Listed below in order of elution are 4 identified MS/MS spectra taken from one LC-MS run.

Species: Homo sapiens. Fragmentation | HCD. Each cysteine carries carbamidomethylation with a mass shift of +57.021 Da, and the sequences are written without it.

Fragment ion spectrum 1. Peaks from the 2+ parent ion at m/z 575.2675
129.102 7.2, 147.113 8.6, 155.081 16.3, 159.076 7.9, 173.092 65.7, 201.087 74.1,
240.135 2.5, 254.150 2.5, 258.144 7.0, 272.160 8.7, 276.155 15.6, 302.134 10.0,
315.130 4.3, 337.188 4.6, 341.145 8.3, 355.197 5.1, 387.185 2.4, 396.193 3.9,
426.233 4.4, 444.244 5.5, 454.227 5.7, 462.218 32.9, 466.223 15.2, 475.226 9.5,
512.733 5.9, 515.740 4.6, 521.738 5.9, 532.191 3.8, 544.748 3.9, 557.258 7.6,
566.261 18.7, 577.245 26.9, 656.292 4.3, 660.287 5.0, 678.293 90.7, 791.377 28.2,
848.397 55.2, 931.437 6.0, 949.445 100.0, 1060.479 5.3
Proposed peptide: AETGLTDGEEK
Confidence: firm
Alternative assignments: none found
Bonds covered: 8 of 10
Protein: Synaptotagmin-1 (SYT1, P21579)
Residues: 124-134
Neutral mass: 1148.520 Da
What each peak is:
129.102 7.2 y1-18, 147.113 8.6 y1, 155.081 16.3 unknown, 159.076 7.9 internal-TG, 173.092 65.7 a2, 201.087 74.1 b2,
240.135 2.5 unknown, 254.150 2.5 internal-TGL-18, 258.144 7.0 y2-18, 272.160 8.7 internal-TGL, 276.155 15.6 y2, 302.134 10.0 b3,
315.130 4.3 unknown, 337.188 4.6 unknown, 341.145 8.3 b4-18, 355.197 5.1 unknown, 387.185 2.4 y3-18, 396.193 3.9 y7(2+),
426.233 4.4 unknown, 444.244 5.5 unknown, 454.227 5.7 b5-18, 462.218 32.9 y4, 466.223 15.2 y9-18(2+), 475.226 9.5 y9(2+),
512.733 5.9 unknown, 515.740 4.6 unknown, 521.738 5.9 unknown, 532.191 3.8 unknown, 544.748 3.9 unknown, 557.258 7.6 unknown,
566.261 18.7 precursor-18(2+), 577.245 26.9 y5, 656.292 4.3 unknown, 660.287 5.0 y6-18, 678.293 90.7 y6, 791.377 28.2 y7,
848.397 55.2 y8, 931.437 6.0 y9-18, 949.445 100.0 y9, 1060.479 5.3 y10-18

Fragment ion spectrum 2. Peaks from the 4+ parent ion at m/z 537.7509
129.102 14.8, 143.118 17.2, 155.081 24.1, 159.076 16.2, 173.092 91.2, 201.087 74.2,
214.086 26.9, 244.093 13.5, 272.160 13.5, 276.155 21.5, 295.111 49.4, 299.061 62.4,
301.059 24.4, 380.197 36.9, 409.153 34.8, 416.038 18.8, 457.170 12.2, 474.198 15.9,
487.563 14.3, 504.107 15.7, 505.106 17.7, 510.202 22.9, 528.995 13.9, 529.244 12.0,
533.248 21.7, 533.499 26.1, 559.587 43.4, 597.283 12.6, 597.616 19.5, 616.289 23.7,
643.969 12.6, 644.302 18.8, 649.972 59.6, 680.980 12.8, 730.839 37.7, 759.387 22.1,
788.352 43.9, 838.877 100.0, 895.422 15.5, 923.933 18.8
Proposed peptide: AETGLTDGEEKEEPKEEEK
Confidence: good
Alternative assignments: none found
Bonds covered: 8 of 18
Protein: Synaptotagmin-1 (SYT1, P21579)
Residues: 124-142
Neutral mass: 2146.974 Da
What each peak is:
129.102 14.8 y1-18, 143.118 17.2 unknown, 155.081 24.1 unknown, 159.076 16.2 internal-TG, 173.092 91.2 a2, 201.087 74.2 b2,
214.086 26.9 unknown, 244.093 13.5 unknown, 272.160 13.5 internal-TGL, 276.155 21.5 y2, 295.111 49.4 unknown, 299.061 62.4 unknown,
301.059 24.4 unknown, 380.197 36.9 y6(2+), 409.153 34.8 unknown, 416.038 18.8 unknown, 457.170 12.2 unknown, 474.198 15.9 unknown,
487.563 14.3 y12(3+), 504.107 15.7 unknown, 505.106 17.7 unknown, 510.202 22.9 unknown, 528.995 13.9 unknown, 529.244 12.0 unknown,
533.248 21.7 precursor-18(4+), 533.499 26.1 precursor-17(4+), 559.587 43.4 y14(3+), 597.283 12.6 y15(3+), 597.616 19.5 y15(3+) M+1, 616.289 23.7 y16(3+),
643.969 12.6 unknown, 644.302 18.8 unknown, 649.972 59.6 y17(3+), 680.980 12.8 unknown, 730.839 37.7 y12(2+), 759.387 22.1 y6,
788.352 43.9 y13(2+), 838.877 100.0 y14(2+), 895.422 15.5 y15(2+), 923.933 18.8 y16(2+)

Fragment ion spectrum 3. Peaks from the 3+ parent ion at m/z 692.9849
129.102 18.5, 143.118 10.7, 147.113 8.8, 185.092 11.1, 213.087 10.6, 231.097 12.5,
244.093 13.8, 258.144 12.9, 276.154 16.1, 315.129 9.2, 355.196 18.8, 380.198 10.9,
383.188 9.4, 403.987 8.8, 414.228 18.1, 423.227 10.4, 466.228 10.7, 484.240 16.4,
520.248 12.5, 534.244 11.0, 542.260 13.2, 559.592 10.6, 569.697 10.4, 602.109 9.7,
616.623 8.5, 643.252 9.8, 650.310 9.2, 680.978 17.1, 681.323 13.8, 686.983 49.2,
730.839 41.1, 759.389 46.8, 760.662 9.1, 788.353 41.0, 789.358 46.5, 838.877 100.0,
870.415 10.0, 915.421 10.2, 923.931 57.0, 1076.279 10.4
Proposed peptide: ETGLTDGEEKEEPKEEEK
Confidence: good
Alternative assignments: none found
Bonds covered: 8 of 17
Protein: Synaptotagmin-1 (SYT1, P21579)
Residues: 125-142
Neutral mass: 2075.933 Da
What each peak is:
129.102 18.5 y1-18, 143.118 10.7 unknown, 147.113 8.8 y1, 185.092 11.1 unknown, 213.087 10.6 b2-18, 231.097 12.5 b2,
244.093 13.8 unknown, 258.144 12.9 y2-18, 276.154 16.1 y2, 315.129 9.2 unknown, 355.196 18.8 internal-EPK, 380.198 10.9 y6(2+),
383.188 9.4 b4-18, 403.987 8.8 unknown, 414.228 18.1 unknown, 423.227 10.4 unknown, 466.228 10.7 unknown, 484.240 16.4 b5-18,
520.248 12.5 unknown, 534.244 11.0 y4, 542.260 13.2 unknown, 559.592 10.6 unknown, 569.697 10.4 unknown, 602.109 9.7 unknown,
616.623 8.5 unknown, 643.252 9.8 unknown, 650.310 9.2 unknown, 680.978 17.1 unknown, 681.323 13.8 unknown, 686.983 49.2 precursor-18(3+),
730.839 41.1 y12(2+), 759.389 46.8 y6, 760.662 9.1 unknown, 788.353 41.0 y13(2+), 789.358 46.5 unknown, 838.877 100.0 y14(2+),
870.415 10.0 y7-18, 915.421 10.2 y16-17(2+), 923.931 57.0 y16(2+), 1076.279 10.4 unknown

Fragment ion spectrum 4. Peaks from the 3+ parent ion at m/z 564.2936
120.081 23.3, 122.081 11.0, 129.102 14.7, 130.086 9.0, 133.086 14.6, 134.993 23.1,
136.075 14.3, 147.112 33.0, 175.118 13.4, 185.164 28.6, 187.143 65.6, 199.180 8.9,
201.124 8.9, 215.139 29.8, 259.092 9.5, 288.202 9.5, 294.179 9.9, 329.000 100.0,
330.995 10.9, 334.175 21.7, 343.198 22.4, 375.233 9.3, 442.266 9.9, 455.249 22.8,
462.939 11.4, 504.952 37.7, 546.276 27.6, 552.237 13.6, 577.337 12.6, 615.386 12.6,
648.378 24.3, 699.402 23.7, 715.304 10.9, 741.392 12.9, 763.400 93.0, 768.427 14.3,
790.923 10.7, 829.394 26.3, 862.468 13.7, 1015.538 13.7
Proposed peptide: TLQVEEEVDAM[+15.9949]LAVK
Confidence: firm
Alternative assignments: none found
Bonds covered: 8 of 14
Protein: Synaptotagmin-1 (SYT1, P21579)
Residues: 407-421
Neutral mass: 1689.859 Da
What each peak is:
120.081 23.3 unknown, 122.081 11.0 unknown, 129.102 14.7 y1-18, 130.086 9.0 y1-17, 133.086 14.6 unknown, 134.993 23.1 unknown,
136.075 14.3 unknown, 147.112 33.0 y1, 175.118 13.4 unknown, 185.164 28.6 unknown, 187.143 65.6 a2, 199.180 8.9 unknown,
201.124 8.9 unknown, 215.139 29.8 b2, 259.092 9.5 unknown, 288.202 9.5 unknown, 294.179 9.9 unknown, 329.000 100.0 unknown,
330.995 10.9 unknown, 334.175 21.7 unknown, 343.198 22.4 b3, 375.233 9.3 unknown, 442.266 9.9 b4, 455.249 22.8 unknown,
462.939 11.4 unknown, 504.952 37.7 unknown, 546.276 27.6 unknown, 552.237 13.6 unknown, 577.337 12.6 y5, 615.386 12.6 unknown,
648.378 24.3 y6, 699.402 23.7 y7-64, 715.304 10.9 unknown, 741.392 12.9 unknown, 763.400 93.0 y7, 768.427 14.3 unknown,
790.923 10.7 unknown, 829.394 26.3 b7, 862.468 13.7 y8, 1015.538 13.7 unknown